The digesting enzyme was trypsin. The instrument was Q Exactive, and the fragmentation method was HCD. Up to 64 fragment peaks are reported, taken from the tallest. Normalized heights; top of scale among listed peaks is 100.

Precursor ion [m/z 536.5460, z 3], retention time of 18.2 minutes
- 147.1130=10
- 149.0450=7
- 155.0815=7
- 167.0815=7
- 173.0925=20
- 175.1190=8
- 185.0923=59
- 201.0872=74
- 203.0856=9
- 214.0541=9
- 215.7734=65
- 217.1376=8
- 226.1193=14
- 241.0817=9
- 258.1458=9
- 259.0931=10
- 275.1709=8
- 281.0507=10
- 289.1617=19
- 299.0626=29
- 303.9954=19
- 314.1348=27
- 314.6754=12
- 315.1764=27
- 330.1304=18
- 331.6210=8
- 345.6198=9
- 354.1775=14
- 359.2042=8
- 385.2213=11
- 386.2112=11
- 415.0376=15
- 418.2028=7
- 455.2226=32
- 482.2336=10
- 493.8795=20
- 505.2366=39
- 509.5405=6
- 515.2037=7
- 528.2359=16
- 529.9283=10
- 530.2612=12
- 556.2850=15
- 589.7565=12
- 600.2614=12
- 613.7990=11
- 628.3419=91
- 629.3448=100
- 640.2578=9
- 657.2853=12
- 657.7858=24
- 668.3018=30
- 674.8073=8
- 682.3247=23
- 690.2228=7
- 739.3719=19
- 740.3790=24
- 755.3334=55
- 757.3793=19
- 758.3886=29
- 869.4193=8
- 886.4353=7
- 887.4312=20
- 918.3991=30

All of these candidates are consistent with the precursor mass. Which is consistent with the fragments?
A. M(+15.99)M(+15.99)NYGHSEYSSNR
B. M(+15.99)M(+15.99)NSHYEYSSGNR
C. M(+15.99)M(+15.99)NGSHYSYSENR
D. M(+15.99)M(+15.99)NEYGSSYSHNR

C
Ion types: b and y; matched: 5 for A, 4 for B, 12 for C and 4 for D.

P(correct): 0.99
Fragment ions: y1 = 175.1190, y2 = 289.1617, b6^2+ = 345.6198, y3 = 418.2028, y4 = 505.2366, y8^2+ = 528.2359, y10^2+ = 600.2614, y11^2+ = 657.2853, y5 = 668.3018, b6 = 690.2228, y6 = 755.3334, y7 = 918.3991